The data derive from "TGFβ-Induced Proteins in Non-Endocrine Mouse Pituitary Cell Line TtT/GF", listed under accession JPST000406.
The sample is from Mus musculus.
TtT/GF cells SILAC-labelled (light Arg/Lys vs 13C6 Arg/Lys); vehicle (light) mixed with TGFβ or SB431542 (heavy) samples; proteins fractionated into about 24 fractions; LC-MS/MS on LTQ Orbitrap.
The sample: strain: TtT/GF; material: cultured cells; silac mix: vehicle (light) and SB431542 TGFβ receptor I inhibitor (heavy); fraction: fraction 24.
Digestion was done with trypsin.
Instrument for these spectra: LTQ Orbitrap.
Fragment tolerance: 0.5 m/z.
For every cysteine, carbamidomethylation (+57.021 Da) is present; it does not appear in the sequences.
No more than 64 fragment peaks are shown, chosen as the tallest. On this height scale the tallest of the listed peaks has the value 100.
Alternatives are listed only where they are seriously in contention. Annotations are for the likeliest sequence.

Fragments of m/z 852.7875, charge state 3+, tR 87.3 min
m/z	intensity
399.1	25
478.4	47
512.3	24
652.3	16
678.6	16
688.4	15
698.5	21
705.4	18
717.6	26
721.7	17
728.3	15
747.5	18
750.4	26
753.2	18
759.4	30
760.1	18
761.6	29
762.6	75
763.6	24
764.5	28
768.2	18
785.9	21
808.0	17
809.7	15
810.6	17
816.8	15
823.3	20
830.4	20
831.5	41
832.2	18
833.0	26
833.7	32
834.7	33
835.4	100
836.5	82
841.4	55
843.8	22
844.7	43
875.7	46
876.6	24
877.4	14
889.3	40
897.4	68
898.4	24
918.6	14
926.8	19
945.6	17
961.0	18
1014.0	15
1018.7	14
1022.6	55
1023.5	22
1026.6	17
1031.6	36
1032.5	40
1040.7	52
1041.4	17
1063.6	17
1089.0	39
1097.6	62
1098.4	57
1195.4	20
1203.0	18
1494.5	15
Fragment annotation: 478.4 = y4, 705.4 = y6, 762.6 = y7, 875.7 = y8, 1022.6 = y9, 897.4 = y16²⁺, 764.5 = b7, 1063.6 = b10, 768.2 = b14²⁺, 841.4 = b15²⁺, 926.8 = b17²⁺, 1203.0 = b22²⁺, 688.4 = y6-NH3, 945.6 = b9-NH3, 747.5 = y13²⁺ or b7-NH3, 763.6 = y7 M+1, 876.6 = y8 M+1, 1023.5 = y9 M+1
Possible sequences:
1. QK(+6.02)VEGSEPTTPFNLFIGNLNPNK(+6.02): fairly confident, 90%
Molecular formula: C102[13C]12H178N30O36
Backbone bonds with an ion: 8 of 22
Source protein: Nucleolin (Ncl, P09405)
Protein's organism: Mus musculus
Residues the ladder does not order: Q1-E7, P8-T10, P11-L14, N18-L19, N20-N22